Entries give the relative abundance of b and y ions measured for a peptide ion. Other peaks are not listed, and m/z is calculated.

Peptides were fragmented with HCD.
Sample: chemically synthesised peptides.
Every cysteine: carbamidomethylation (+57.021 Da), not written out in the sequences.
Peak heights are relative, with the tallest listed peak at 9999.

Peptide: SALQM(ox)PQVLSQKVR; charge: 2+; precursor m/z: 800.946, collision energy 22
1054.637 <9999> y9
547.254 <4282> b5
721.911 <3444> y12++
665.369 <2881> y11++
601.340 <1986> y10++
730.457 <1931> y6
175.119 <1512> y1
1201.672 <1255> y10
617.373 <1250> y5
871.434 <983> b8
400.219 <899> b4
984.518 <857> b9
272.160 <813> b3

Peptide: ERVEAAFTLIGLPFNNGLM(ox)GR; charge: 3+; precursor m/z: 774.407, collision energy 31
1021.488 <9999> y9
511.248 <6904> y9++
1187.642 <3855> b11
1017.536 <3796> b9
904.452 <2712> b8
1191.594 <2035> y11
1300.726 <2029> b12
1018.535 <1900> y19++
452.730 <1645> b8++
777.367 <1406> y7
509.272 <1055> b9++
803.405 <889> b7
656.336 <781> b6
1130.620 <759> b10
594.325 <734> b11++
924.436 <699> y8
567.790 <688> y10++
663.324 <669> y6
549.281 <660> y5
565.814 <510> b10++
1134.572 <431> y10
1304.678 <396> y12
232.140 <396> y2
379.176 <391> y3
402.206 <241> b7++
514.262 <228> b4
175.119 <173> y1
652.843 <152> y12++
492.260 <143> y4
596.301 <116> y11++
462.721 <84> y8++

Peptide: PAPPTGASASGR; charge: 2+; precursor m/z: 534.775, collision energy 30
450.730 <9999> y10++
803.401 <831> y9
402.204 <749> y9++
900.453 <514> y10
169.097 <406> b2
706.348 <219> y8
605.300 <144> y7
486.249 <117> y11++
477.242 <93> y5
971.490 <92> y11
266.150 <45> b3
390.210 <32> y4
548.279 <31> y6
175.119 <27> y1
353.678 <27> y8++
319.172 <16> y3
363.203 <8> b4

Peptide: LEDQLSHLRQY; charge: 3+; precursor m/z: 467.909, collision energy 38
803.416 <9999> y6
579.325 <5180> y4
716.384 <5126> y5
916.500 <4167> y7
466.241 <2861> y3
182.081 <2680> y1
358.696 <1744> y5++
243.134 <956> b2
402.212 <862> y6++
458.754 <509> y7++
644.818 <456> y10++
1044.558 <359> y8
310.140 <359> y2
522.783 <289> y8++

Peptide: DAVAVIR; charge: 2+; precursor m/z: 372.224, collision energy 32
458.309 <9999> y4
557.377 <4126> y5
187.071 <2915> b2
387.271 <2510> y3
175.119 <2196> y1
288.203 <815> y2
286.140 <536> b3
628.414 <122> y6
357.177 <107> b4
279.192 <46> y5++

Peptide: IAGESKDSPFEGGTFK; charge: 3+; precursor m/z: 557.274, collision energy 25
743.346 <9999> y14++
778.865 <7294> y15++
185.128 <5512> b2
650.314 <1927> y12++
509.272 <1551> y5
638.314 <1542> y6
441.721 <704> y8++
882.436 <690> y8
785.383 <562> y7
1084.495 <546> y10
788.378 <469> b8
242.150 <421> b3
294.181 <414> y2
147.113 <408> y1
969.468 <395> y9
606.798 <388> y11++
443.219 <367> b9++
714.836 <334> y13++
371.193 <255> b4
452.250 <163> y4
581.275 <147> b11++
516.753 <129> b10++
394.693 <115> b8++
485.237 <102> y9++
395.229 <83> y3
1032.500 <82> b10
1299.622 <68> y12

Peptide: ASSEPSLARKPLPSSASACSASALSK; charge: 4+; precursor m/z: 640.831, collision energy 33
663.367 <9999> y7
823.398 <6249> y8
576.335 <5312> y6
505.298 <5165> y5
159.076 <5126> b2
234.145 <4399> y2
729.391 <2375> y22+++
412.203 <2189> y8++
147.113 <1736> y1
418.266 <1691> y4
869.460 <1656> b18++
347.229 <1609> y3
754.907 <1599> b15++
833.942 <1444> b17++
801.416 <1333> y24+++
894.435 <1312> y9
981.467 <1235> y10
375.151 <1044> b4
662.314 <976> y14++
662.330 <976> b20+++
790.426 <948> b16++
830.427 <937> y25+++
805.404 <831> b25+++
711.391 <826> b14++
767.383 <820> y16++
772.406 <677> y23+++
743.357 <627> b8
1093.583 <606> y22++
246.108 <551> b3
831.430 <518> y17++
1052.504 <514> y11

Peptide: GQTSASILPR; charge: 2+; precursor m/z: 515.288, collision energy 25
844.489 <9999> y8
743.441 <5956> y7
186.087 <5400> b2
585.372 <5200> y5
656.409 <3684> y6
272.172 <2790> y2
385.256 <2641> y3
287.135 <1634> b3
498.340 <1434> y4
422.748 <817> y8++
445.204 <512> b5
645.320 <228> b7
374.167 <199> b4
758.404 <190> b8
175.119 <185> y1
486.777 <145> y9++
532.236 <138> b6
372.224 <50> y7++

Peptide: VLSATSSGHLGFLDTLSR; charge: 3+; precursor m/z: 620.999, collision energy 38
908.484 <9999> y8
1021.568 <5082> y9
476.283 <4943> y4
213.160 <2722> b2
591.310 <1693> y5
175.119 <1676> y1
704.394 <1424> y6
851.462 <1250> y7
1215.648 <1095> y11
824.918 <1058> y16++
1302.680 <875> y12
579.817 <873> y10++
745.884 <812> y14++
1158.627 <806> y10
1389.712 <677> y13
695.360 <674> y13++
262.151 <644> y2
375.235 <492> y3
300.192 <365> b3
608.328 <345> y11++
651.844 <323> y12++
781.402 <293> y15++
881.460 <152> y17++
1490.760 <78> y14

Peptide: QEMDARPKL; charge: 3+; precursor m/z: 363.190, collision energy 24
292.698 <9999> y5++
350.211 <4223> y6++
415.731 <4206> y7++
478.735 <1865> b8++
699.415 <1262> y6
132.102 <1162> y1
584.388 <848> y5
480.253 <535> y8++
357.250 <445> y3
513.351 <392> y4
258.108 <327> b2
504.176 <307> b4
260.197 <264> y2
257.179 <171> y4++
414.687 <170> b7++

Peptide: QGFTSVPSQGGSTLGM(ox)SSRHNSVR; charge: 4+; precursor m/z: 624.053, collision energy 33
781.379 <9999> y15++
625.303 <6889> y18+++
888.924 <4074> y17++
845.408 <3078> y16++
573.775 <2481> y10++
752.868 <2337> y14++
630.317 <1736> y11++
724.357 <1731> y13++
620.304 <1706> b6
937.450 <1677> y18++
680.841 <1404> y12++
175.119 <925> y1
333.156 <642> b3
521.235 <626> b5
658.325 <492> y19+++
186.087 <475> b2
804.389 <437> b8
612.321 <402> y5
434.203 <366> b4

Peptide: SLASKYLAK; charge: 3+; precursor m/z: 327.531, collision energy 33
218.150 <9999> y2
494.297 <9857> y4
147.113 <9735> y1
331.234 <5278> y3
709.424 <3554> y6
201.123 <3095> b2
622.392 <2700> y5
355.216 <2634> y6++
390.734 <1487> y7++
780.461 <854> y7
311.700 <659> y5++